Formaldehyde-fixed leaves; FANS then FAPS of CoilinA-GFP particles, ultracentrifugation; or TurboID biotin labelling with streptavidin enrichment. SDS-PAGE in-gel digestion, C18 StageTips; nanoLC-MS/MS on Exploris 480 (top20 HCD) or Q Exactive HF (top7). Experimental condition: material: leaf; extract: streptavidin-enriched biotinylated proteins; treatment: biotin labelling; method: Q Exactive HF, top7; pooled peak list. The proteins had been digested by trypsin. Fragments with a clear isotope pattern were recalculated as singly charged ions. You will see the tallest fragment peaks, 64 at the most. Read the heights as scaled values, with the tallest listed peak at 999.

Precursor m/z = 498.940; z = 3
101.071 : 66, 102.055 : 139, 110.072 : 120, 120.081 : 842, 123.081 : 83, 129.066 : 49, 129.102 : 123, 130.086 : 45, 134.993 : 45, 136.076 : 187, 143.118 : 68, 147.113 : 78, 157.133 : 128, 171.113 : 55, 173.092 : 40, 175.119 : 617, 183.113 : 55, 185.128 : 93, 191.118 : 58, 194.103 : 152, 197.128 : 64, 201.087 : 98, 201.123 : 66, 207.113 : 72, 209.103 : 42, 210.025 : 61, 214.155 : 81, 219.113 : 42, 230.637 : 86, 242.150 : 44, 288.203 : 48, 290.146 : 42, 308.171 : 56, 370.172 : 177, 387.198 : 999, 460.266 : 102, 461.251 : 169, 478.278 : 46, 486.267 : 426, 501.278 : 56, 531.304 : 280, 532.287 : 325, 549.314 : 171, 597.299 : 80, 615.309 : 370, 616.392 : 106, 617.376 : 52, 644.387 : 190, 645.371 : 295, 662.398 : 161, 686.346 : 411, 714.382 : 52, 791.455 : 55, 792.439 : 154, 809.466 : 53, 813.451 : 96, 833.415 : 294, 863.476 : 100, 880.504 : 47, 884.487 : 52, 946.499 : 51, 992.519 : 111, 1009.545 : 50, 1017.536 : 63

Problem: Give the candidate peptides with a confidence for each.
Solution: QIVHALFAEVPDR, probability 99%

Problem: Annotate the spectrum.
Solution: a1+ (101.071), imm E (102.055), imm H (110.072), imm F (120.081), internal-AL-CO (157.133), internal-AE-CO (173.092), y1+ (175.119), internal-AL (185.128), internal-FA-CO (191.118), y3++ (194.103), internal-VP (197.128), internal-AE (201.087), internal-HA (209.103), a2+ (214.155), internal-FA (219.113), b4-H2O++ (230.637), b2+ (242.150), y2+ (290.146), internal-VHA (308.171), y3-NH3+ (370.172), y3+ (387.198), b4-H2O+ (460.266), b4-NH3+ (461.251), b4+ (478.278), y4+ (486.267), b5-H2O+ (531.304), b5-NH3+ (532.287), b5+ (549.314), y5-H2O+ (597.299), y5+ (615.309), b6-H2O+ (644.387), b6-NH3+ (645.371), b6+ (662.398), y6+ (686.346), b7-H2O+ (791.455), b7-NH3+ (792.439), b7+ (809.466), y7+ (833.415), b8-NH3+ (863.476), b8+ (880.504), y8+ (946.499), b9-NH3+ (992.519), b9+ (1009.545), y9+ (1017.536)